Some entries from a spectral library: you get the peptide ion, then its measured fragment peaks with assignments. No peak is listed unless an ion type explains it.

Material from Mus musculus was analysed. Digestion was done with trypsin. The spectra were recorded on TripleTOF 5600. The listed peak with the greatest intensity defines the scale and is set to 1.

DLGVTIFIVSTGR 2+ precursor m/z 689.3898
[229.116]=0.10 <b2+>;[232.137]=0.04 <y2+>;[258.142]=0.04 <a3+>;[286.139]=0.22 <b3+>;[333.193]=0.03 <y3+>;[385.210]=0.11 <b4+>;
[403.195]=0.02 <y4-NH3+>;[420.222]=0.14 <y4+>;[468.248]=0.09 <b5-H2O+>;[486.261]=0.13 <b5+>;[519.284]=0.14 <y5+>;[575.338]=0.03 <y11++>;
[581.324]=0.09 <b6-H2O+>;[599.342]=0.04 <b6+>;[632.370]=0.11 <y6+>;[680.382]=0.09 <precursor-H2O++>;[728.384]=0.04 <b7-H2O+>;[779.444]=0.61 <y7+>;
[859.478]=0.03 <b8+>;[892.527]=0.30 <y8+>;[940.545]=0.05 <b9-H2O+>;[958.545]=0.06 <b9+>;[993.570]=1.00 <y9+>;[1045.609]=0.03 <b10+>;
[1092.641]=0.03 <y10+>;[1128.643]=0.02 <b11-H2O+>;[1149.661]=0.21 <y11+>;[1244.737]=0.02 <y12-H2O+>
Conf.: 0.99